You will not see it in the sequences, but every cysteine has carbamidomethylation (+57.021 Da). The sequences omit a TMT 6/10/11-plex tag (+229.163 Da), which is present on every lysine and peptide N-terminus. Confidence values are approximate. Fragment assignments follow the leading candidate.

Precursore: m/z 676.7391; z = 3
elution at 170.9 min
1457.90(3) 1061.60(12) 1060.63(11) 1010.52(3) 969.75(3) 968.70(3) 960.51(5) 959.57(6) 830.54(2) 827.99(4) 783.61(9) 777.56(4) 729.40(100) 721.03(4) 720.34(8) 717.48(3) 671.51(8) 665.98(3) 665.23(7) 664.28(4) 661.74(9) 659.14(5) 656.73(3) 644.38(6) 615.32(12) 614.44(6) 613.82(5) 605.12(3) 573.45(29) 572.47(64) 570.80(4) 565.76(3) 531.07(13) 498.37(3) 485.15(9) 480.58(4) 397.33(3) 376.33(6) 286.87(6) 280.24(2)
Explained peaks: 376.33 y1, 572.47 y3, 286.87 y3 2+, 671.51 y4, 968.70 y7, 485.15 y7 2+, 656.73 y10 2+, 721.03 y11 2+, 717.48 b5, 830.54 b6, 959.57 b7, 1060.63 b8, 531.07 b8 2+, 729.40 b12 2+, 613.82 b10-H2O 2+, 573.45 y3 iso1
Suggested sequence: STGLELETPSLVPVK, 0.99
Modifications: only the fixed ones; Formula: C86[13C]8H160N18[15N]2O28; Calculated mass: 2027.1920 Da; Mass error: +1.7 ppm; Share of listed intensity explained: 69%; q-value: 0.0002; Source protein: Serine/threonine-protein phosphatase 1 regulatory subunit 10 (PPP1R10, Q96QC0); Residues: 210-224; Species: Homo sapiens; Order not fixed by the main ion series: S1-L4, P9-L11, P13-V14

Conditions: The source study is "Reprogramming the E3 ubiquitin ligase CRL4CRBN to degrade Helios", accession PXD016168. Sampled organism(s): Homo sapiens. enzyme=trypsin. The spectra come from Orbitrap Fusion Lumos, and fragmentation was by CID. Fragments were measured at unit resolution, so match them within 0.5 m/z.